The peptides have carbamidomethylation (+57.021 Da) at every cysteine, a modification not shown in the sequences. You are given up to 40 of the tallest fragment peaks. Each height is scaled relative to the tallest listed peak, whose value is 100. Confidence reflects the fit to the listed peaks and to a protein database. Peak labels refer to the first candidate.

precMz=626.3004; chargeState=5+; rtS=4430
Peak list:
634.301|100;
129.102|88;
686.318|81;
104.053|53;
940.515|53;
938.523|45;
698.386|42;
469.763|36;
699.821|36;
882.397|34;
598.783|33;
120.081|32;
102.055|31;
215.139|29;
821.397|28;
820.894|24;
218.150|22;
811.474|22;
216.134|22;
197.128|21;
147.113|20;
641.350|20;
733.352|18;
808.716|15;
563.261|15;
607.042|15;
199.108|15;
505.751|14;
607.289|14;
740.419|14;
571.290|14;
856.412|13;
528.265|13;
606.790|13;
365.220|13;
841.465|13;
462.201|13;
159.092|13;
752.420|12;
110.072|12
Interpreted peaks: y1 +K (147.113); y2 +A (218.150); y3 +F (365.220); y7 (882.397); y8(2+) +K (505.751); y9(2+) +D (563.261); y10(2+) +A (598.783); y11(2+) +A (634.301); y12(2+) +M (699.821); y20(3+) (733.352); y22(3+) +PE (808.716); y1-H2O (129.102); b5-H2O (571.290); b6-H2O (686.318); b15-H2O(2+) (820.894); b16-H2O(2+) (856.412); a1 (102.055); a2 (215.139); int SK (216.134); int SKMD (462.201); immonium M (104.053); immonium F (120.081); immonium W (159.092); b15-H2O(2+)+i (821.397)
Suggested sequence: ELSKMDPEGSKLLDDAMAADKSDEWFAK (prob. 0.90)
Calculated monoisotopic mass: 3126.4526 Da
Matched intensity: 68%
Neutral mass: 3126.466 Da
Residues the ladder does not order: E1-D6, P7-E8, G9-A16, S22-W25

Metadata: The biological source of the sample is Homo sapiens. Recorded for this sample: extract: whole proteome; method: triplex SILAC (light/medium/heavy), basic reversed-phase fractionation, Q Exactive; silac mix: light DMSO, medium lenalidomide 1 uM, heavy lenalidomide 10 uM; fraction: 03. The proteins underwent trypsin digestion. The data were collected using HCD fragmentation.